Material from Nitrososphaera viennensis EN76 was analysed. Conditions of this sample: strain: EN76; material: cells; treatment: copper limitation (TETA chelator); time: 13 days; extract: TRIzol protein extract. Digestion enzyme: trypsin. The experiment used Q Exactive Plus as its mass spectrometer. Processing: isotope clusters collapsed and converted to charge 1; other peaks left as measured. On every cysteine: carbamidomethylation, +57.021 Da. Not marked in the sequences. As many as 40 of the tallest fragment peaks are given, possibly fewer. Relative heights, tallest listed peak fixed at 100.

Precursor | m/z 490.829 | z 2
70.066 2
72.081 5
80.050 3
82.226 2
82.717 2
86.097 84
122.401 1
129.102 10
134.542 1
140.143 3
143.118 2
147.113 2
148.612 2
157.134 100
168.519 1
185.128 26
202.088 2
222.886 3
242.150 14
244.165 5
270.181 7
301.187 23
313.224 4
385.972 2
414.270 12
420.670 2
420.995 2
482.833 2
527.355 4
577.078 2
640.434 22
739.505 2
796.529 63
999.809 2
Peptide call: ALGVLLLGPK
Estimated confidence: very strong, 99%
Chemical formula: C47H85N11O11 | Monoisotopic mass: 979.6430 Da | Explained intensity: 91% | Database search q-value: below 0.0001 | Source protein: Probable tRNA pseudouridine synthase B (truB, A0A060HG65) | Residues: 88-97 | Protein's organism: Nitrososphaera viennensis | Residues whose order the peaks leave open: A1-L2
Ions assigned:
m/z 70.066: immonium P
m/z 72.081: immonium V
m/z 86.097: immonium L/I
m/z 129.102: y1-H2O
m/z 147.113: y1
m/z 157.134: a2
m/z 185.128: b2
m/z 242.150: b3
m/z 244.165: y2
m/z 270.181: internal LGV
m/z 301.187: y3
m/z 414.270: y4
m/z 527.355: y5
m/z 640.434: y6
m/z 739.505: y7
m/z 796.529: y8